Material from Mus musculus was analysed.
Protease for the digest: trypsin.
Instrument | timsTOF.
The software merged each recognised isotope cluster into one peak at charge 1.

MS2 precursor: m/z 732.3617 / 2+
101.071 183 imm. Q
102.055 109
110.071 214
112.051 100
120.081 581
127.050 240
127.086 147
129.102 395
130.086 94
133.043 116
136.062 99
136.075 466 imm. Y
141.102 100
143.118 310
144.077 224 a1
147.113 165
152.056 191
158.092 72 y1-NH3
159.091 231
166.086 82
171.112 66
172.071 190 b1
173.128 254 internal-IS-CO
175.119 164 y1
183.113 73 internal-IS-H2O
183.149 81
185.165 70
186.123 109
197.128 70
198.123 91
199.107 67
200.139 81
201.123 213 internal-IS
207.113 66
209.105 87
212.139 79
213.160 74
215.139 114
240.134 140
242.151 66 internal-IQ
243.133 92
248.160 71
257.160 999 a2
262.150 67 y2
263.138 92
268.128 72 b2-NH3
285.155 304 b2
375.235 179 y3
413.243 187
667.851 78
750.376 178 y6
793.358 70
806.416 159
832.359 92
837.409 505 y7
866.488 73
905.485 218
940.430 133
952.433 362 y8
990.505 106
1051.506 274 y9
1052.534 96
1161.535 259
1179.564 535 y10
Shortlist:
- (+57.02)-NIQVDSPYDISR, 85%
- none of these, 15%
Modifications: carbamidomethylation on the N-terminus
Calculated mass: 1462.7052 Da
Precursor error: +2.5 ppm
Share of listed intensity explained: 47%
Bond coverage: 9 of 11
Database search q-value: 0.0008
Protein's organism: Mus musculus
Observed mass: 1462.709 Da
Order not shown by the fragments: P7-D9